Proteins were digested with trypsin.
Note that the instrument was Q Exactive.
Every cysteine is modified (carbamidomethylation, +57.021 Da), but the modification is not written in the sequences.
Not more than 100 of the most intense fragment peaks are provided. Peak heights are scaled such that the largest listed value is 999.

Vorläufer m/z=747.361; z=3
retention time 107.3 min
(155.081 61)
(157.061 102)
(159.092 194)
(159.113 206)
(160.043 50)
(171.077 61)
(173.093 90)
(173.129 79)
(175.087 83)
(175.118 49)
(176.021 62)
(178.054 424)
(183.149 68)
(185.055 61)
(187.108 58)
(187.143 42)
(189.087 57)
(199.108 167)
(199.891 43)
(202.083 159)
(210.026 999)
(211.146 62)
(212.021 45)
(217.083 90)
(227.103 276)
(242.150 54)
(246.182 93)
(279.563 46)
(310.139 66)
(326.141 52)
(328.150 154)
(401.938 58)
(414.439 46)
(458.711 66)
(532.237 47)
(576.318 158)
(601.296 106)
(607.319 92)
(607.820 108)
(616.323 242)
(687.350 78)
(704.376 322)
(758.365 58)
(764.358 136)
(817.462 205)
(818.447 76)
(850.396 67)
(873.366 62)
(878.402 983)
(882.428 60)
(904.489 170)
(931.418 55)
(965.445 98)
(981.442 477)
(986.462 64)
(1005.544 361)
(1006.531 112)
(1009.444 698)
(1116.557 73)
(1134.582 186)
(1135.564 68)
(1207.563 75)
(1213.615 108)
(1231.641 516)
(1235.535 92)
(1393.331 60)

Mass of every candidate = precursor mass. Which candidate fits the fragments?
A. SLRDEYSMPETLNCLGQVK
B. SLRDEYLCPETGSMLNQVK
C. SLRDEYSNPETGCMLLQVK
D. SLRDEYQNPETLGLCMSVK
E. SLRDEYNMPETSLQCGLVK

(E)

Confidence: 0.99
Fragment assignments:
b(7)+	878.40
b(8)+	1009.44
y(11)+	1231.64
a(8)+	981.44
y(9)+	1005.54
y(6)+	704.38
internal PE	227.10
y(11)++	616.32
y(7)+	817.46
y(10)+	1134.58
y(8)+	904.49
internal PE-CO	199.11
y(5)+	576.32
internal PET	328.15
b(6)+	764.36
y(11)-H2O+	1213.62
y(11)-H2O++ isotope	607.82
b(5)+	601.30
y(2)+	246.18
b(10)+	1235.54
y(11)-H2O++	607.32
a(2)+	173.13
y(6)-NH3+	687.35
internal PET-H2O	310.14
internal TS-H2O	171.08
internal TS	189.09
internal LQ	242.15